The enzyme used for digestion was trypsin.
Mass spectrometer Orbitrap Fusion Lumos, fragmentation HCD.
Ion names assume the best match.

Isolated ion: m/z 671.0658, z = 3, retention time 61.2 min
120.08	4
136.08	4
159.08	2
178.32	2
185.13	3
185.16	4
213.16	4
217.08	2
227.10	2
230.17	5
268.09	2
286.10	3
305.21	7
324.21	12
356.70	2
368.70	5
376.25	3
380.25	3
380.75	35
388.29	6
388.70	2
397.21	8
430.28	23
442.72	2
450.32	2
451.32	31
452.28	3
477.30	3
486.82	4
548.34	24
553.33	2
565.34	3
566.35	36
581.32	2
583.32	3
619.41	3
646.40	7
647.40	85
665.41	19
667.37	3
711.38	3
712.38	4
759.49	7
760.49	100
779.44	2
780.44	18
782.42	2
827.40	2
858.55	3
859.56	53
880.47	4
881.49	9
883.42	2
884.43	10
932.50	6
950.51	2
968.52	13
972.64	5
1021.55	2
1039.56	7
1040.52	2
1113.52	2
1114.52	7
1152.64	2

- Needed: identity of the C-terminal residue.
  Lysine, symbol K.

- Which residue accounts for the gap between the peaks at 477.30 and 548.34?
  They sit 71.04 apart, and that matches alanine (A) (residue mass 71.04).

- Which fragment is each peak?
  760.49: b(5); 647.40: b(4); 859.56: b(6); 566.35: y(2); 451.32: y(1); 548.34: b(3); 665.41: y(3); 780.44: y(4); 968.52: y(6); 324.21: y(3)-H2O++; 881.49: y(5); 1039.56: y(7); 305.21: tag ion; 972.64: b(7); 213.16: internal-VL; 185.16: internal-VL-CO; 477.30: b(2); 185.13: internal-IA; 619.41: a(4); 376.25: b(1); 217.08: internal-TD; 950.51: y(6)-H2O; 1021.55: y(7)-H2O; 1152.64: y(8); 159.08: internal-AS

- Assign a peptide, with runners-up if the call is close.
  [TMTpro]-ATAVLVIASTDVDK[TMTpro]
Confidence: 99%

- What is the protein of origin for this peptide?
  Eukaryotic translation initiation factor 2A (EIF2A, Q9BY44), residues 232 to 245.

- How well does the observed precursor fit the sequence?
  With a calculated m/z of 671.0692, the error comes to -5.1 ppm.